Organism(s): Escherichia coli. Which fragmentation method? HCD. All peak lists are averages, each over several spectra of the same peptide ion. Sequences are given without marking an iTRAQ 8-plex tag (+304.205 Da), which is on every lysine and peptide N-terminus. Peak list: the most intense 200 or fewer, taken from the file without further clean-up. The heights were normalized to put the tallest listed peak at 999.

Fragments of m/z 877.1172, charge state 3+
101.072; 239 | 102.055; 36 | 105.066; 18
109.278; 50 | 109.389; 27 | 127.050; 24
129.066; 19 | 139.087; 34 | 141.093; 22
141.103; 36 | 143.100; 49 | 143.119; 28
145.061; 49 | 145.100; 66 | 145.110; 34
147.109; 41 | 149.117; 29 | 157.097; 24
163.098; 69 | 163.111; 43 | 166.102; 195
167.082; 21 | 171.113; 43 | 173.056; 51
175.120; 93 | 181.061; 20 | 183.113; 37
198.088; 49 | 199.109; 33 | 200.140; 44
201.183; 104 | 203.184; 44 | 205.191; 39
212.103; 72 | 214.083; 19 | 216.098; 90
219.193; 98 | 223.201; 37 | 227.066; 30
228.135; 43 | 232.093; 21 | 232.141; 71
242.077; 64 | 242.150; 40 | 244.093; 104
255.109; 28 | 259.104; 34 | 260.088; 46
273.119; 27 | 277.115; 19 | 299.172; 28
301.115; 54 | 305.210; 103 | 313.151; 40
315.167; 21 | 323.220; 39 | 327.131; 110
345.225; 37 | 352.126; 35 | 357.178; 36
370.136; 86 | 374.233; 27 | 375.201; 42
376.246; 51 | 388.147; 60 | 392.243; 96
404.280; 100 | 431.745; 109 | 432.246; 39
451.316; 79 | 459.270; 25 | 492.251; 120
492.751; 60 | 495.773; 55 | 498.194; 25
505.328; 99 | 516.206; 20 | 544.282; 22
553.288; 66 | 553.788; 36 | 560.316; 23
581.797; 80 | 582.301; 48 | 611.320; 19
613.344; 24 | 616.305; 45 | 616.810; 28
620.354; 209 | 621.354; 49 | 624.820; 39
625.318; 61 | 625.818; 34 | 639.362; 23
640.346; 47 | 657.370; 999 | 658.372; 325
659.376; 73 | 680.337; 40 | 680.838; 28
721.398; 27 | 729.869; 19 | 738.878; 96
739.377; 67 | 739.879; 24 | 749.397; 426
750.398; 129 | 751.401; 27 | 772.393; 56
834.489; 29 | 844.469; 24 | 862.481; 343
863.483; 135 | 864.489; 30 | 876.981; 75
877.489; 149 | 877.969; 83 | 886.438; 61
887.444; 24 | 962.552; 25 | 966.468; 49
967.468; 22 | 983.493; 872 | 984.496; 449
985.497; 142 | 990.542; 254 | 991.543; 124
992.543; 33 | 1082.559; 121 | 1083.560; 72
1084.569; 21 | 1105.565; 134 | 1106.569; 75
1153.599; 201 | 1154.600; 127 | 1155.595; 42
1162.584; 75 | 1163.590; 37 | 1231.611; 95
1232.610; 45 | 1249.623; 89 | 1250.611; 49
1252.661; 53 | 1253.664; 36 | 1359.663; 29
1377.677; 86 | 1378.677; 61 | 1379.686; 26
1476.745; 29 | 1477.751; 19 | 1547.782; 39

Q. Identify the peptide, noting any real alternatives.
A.
  SLDELQDGSQVAVPNDPTNLGR | high

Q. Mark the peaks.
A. y(6)+ 657.370; y(9)+ 983.493; y(9)+ M+1 984.496; b(4)+ 749.397; b(5)+ 862.481; y(6)+ M+1 658.372; b(6)+ 990.542; imm(Q) 101.072; b(3)+ 620.354; y(11)+ 1153.599; y(9)+ M+2 985.497; b(5)+ M+1 863.483; b(7)+ 1105.565; b(4)+ M+1 750.398; y(11)+ M+1 1154.600; b(6)+ M+1 991.543; y(10)+ 1082.559; y(9)++ 492.251; int PND 327.131; int QD 244.093; tag ion 305.210; b(2)+ 505.328; b(1)+ 392.243; b(9)-H2O+ 1231.611; y(1)+ 175.120; int SQ 216.098; b(9)+ 1249.623; b(10)+ 1377.677; b(7)+ M+1 1106.569; b(8)+ 1162.584; y(6)+ M+2 659.376; int PN 212.103; y(10)+ M+1 1083.560; y(2)+ 232.141; int DGS-H2O 242.077; y(8)+ 886.438; b(10)+ M+1 1378.677; int QDGS 388.147; y(9)++ M+1 492.751; y(7)+ 772.393; int QDG 301.115; y(12)+ 1252.661; int DG 173.056; b(3)+ M+1 621.354; y(9)-NH3+ 966.468; b(9)+ M+1 1250.611; int GS 145.061; int SQ-H2O 198.088; y(6)-NH3+ 640.346; int DGS 260.088; b(9)-H2O+ M+1 1232.610; int QV-CO 200.140; int VA 171.113; int QV 228.135; y(11)+ M+2 1155.595; int PTN 313.151; int LQ 242.150; b(12)+ 1547.782; y(3)+ 345.225; b(8)+ M+1 1163.590; imm(E) 102.055; y(12)+ M+1 1253.664; int LQD 357.178; int PT 199.109; b(6)+ M+2 992.543; b(5)+ M+2 864.489; b(10)-H2O+ 1359.663; a(5)+ 834.489; b(11)+ 1476.745; int QVA 299.172; int VA-CO 143.119; int GSQ-H2O 255.109; b(4)+ M+2 751.401; int GSQ 273.119; a(4)+ 721.398; b(10)+ M+2 1379.686; a(6)+ 962.552; y(4)+ 459.270; b(5)-H2O+ 844.469; int GS-H2O 127.050; y(8)+ M+1 887.444; y(6)-H2O+ 639.362; y(5)+ 560.316; y(9)-NH3+ M+1 967.468; y(10)+ M+2 1084.569; int SQV 315.167; b(11)+ M+1 1477.751

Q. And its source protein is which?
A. D-methionine-binding lipoprotein MetQ (metQ, P28635), residues 123 to 144.